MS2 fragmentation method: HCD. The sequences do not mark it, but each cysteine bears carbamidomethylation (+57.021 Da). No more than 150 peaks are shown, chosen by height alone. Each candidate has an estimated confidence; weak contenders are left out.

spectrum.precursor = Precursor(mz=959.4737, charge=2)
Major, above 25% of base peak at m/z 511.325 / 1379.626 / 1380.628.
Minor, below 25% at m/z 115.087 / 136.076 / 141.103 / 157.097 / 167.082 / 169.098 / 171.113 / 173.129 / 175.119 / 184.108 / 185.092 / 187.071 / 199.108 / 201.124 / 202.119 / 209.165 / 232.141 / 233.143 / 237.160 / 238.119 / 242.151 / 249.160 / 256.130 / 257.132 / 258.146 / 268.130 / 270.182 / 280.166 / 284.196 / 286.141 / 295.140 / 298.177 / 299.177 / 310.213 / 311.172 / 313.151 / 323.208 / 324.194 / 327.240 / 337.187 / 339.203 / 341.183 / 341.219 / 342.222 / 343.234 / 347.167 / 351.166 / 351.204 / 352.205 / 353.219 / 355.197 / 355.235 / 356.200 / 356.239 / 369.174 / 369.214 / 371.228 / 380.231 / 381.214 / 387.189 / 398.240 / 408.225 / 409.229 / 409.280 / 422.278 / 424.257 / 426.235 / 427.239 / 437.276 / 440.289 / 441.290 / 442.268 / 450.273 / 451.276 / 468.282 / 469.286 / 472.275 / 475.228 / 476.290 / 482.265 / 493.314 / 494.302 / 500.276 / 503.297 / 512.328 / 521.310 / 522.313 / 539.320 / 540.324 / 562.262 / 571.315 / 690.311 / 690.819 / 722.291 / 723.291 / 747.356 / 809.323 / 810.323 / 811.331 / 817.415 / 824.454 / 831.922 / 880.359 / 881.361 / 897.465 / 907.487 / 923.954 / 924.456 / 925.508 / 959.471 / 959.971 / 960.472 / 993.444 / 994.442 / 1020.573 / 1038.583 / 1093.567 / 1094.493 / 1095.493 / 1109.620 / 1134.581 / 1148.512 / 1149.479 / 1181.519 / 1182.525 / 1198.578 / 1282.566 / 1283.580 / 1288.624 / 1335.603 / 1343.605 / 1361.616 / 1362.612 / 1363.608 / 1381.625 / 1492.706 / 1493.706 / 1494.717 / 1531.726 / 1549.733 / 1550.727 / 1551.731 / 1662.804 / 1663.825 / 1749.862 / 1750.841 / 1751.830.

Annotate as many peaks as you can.
1379.63: y13, 1380.63: y13 isotope, 511.33: a6, 539.32: b6, 1549.73: y15, 521.31: b6-H2O, 1381.63: y13 2nd isotope, 880.36: y8, 232.14: y2, 1550.73: y15 isotope, 426.24: b5, 809.32: y7, 256.13: b3, 408.23: b5-H2O, 238.12: b3-H2O, 341.22: a4, 1094.49: y10, 280.17: int(PSI-H2O), 468.28: int(PSIGL), 1181.52: y11, 993.44: y9, 959.97: parent++ isotope, 512.33: a6 isotope, 351.20: b4-H2O, 959.47: parent++, 1282.57: y12, 169.10: b2, 355.20: int(PSIG), 1492.71: y14, 141.10: a2, 185.09: int(PS), 881.36: y8 isotope, 522.31: b6-H2O isotope, 1362.61: y13-H2O isotope, 1749.86: y17, 1361.62: y13-H2O, 722.29: y6, 369.21: b4, 540.32: b6 isotope, 1095.49: y10 isotope, 1182.53: y11 isotope, 960.47: parent++ 2nd isotope, 562.26: y5, 1493.71: y14 isotope, 258.15: int(SIG), 1551.73: y15 2nd isotope, 298.18: int(PSI), 1283.58: y12 isotope, 398.24: a5, 994.44: y9 isotope, 810.32: y7 isotope, 690.31: y13++, 167.08: int(PS-H2O), 268.13: int(PTS-H2O), 171.11: int(IG), 690.82: y13++ isotope, 347.17: y3, 1662.80: y16, 1363.61: y13-H2O 2nd isotope, 923.95: y18++, 173.13: int(SI-CO), 469.29: int(PSIGL) isotope, 427.24: b5 isotope, 199.11: int(PT), 1494.72: y14 2nd isotope, 157.10: int(PS-CO), 356.20: int(PSIG) isotope, 284.20: int(IGL), 409.23: b5-H2O isotope, 201.12: int(SI), 257.13: b3 isotope, 1020.57: b11-H2O, 1531.73: y15-H2O, 1038.58: b11, 387.19: int(PTST), 824.45: b9, 175.12: y1, 371.23: int(SIGL), 352.21: b4-H2O isotope, 925.51: b10, 342.22: a4 isotope, 500.28: int(PTSTI), 475.23: y4, 286.14: int(PTS), 924.46: y18++ isotope, 723.29: y6 isotope, 233.14: y2 isotope, 1109.62: b12, 811.33: y7 2nd isotope, 907.49: b10-H2O

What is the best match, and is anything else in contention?
APSIGLPTSTIASCSQDGR
How sure: confident